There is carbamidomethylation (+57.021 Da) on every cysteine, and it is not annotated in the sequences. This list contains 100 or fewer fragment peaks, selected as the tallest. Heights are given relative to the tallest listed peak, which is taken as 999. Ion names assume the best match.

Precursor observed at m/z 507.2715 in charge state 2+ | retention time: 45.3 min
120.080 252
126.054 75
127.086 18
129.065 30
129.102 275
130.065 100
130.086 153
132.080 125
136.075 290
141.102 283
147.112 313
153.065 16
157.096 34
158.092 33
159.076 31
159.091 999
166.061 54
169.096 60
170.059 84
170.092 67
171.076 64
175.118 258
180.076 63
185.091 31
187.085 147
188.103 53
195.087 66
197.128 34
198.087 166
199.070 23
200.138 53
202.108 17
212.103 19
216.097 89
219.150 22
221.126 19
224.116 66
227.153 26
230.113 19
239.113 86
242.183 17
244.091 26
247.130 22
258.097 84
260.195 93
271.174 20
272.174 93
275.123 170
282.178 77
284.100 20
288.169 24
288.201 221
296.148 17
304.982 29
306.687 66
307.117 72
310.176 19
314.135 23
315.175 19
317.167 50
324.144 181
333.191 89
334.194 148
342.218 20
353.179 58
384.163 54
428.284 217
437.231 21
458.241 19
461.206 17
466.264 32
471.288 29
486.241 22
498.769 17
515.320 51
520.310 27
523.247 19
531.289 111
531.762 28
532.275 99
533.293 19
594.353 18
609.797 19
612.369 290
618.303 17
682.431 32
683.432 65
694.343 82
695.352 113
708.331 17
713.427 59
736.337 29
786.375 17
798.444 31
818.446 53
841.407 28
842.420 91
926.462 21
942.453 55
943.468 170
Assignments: 147.112 = y1 | 260.195 = y2 | 428.284 = y4 | 515.320 = y5 | 612.369 = y6 | 306.687 = y6^2 | 798.444 = y7 | 216.097 = b2 | 129.102 = y1-18 | 130.086 = y1-17 | 242.183 = y2-18 | 594.353 = y6-18 | 198.087 = b2-18 | 199.070 = b2-17 | 384.163 = b3-18 | 736.337 = b7-18 | 188.103 = a2 | 282.178 = internal-PAL | 353.179 = internal-PSPA | 466.264 = internal-PSPAL | 159.091 = W immonium
Proposed peptide: QSWPSPALK
Probability: 99%
Formula: C47H72N12O13
Precursor error: -5.7 ppm
Source protein: Ankyrin repeat and LEM domain-containing protein 2 (Ankle2, Q6P1H6)
Position in protein: 891-899
Organism: Mus musculus
Measured neutral mass: 1012.528 Da
Stretches of unproven order: Q1-S2, P6-A7

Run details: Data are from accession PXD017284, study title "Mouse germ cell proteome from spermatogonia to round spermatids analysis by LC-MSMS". Sample origin: Mus musculus. Cleavage enzyme: trypsin. Mass spectrometer Q Exactive HF, fragmentation HCD.